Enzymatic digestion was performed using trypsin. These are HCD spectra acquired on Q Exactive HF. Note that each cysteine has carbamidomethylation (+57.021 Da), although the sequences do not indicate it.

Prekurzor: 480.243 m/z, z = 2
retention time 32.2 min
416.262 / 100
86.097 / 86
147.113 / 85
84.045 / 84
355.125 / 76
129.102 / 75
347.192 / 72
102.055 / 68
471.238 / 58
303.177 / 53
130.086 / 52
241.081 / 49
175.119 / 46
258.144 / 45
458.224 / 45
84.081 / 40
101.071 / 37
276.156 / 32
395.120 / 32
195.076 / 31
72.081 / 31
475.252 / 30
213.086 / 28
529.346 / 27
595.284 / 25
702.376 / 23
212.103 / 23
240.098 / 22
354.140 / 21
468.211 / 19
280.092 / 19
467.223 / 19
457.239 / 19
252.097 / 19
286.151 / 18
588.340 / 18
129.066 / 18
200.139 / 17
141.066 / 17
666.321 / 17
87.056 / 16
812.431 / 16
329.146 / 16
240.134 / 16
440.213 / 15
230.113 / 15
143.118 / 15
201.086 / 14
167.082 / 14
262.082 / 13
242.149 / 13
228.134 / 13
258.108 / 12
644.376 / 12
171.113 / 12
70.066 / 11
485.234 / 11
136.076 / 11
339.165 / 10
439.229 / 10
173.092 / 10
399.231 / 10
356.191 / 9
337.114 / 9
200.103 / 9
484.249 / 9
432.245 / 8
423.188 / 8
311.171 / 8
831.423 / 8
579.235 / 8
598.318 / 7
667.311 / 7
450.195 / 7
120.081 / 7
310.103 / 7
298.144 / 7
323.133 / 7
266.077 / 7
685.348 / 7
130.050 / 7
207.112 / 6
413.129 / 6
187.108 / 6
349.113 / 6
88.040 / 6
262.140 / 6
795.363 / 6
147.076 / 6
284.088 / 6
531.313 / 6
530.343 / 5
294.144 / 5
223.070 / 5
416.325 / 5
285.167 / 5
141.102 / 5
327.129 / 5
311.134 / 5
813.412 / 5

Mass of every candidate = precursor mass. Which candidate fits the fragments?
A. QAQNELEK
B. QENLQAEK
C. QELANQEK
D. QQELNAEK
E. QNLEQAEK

B (QENLQAEK). Ion types: b and y; matched: 4 for A, 9 for B, 5 for C, 4 for D and 7 for E.

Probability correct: 0.99
Peak labels:
E-H2O immonium: 84.045
K-NH3 immonium: 84.081
L/I immonium: 86.097
N immonium: 87.056
a1: 101.071
E immonium: 102.055
y1-H2O: 129.102
y1-NH3: 130.086
y1: 147.113
internal-AE-CO: 173.092
internal-QA: 200.103
internal-NL-CO: 200.139
internal-AE: 201.086
internal-NL: 228.134
a2: 230.113
b2-H2O: 240.098
b2-NH3: 241.081
internal-LQ: 242.149
b2: 258.108
y2-H2O: 258.144
y2: 276.156
internal-QAE-H2O: 311.134
internal-QAE: 329.146
y3: 347.192
b3-H2O: 354.140
b3-NH3: 355.125
internal-NLQ: 356.191
y4-H2O: 457.239
y4-NH3: 458.224
b4-H2O: 467.223
b4-NH3: 468.211
precursor-H2O^2: 471.238
y4: 475.252
b4: 485.234
y5: 588.340
b5-H2O: 595.284
b6-H2O: 666.321
b6-NH3: 667.311
y6-NH3: 685.348
y6: 702.376
b7-H2O: 795.363
y7-H2O: 813.412
y7: 831.423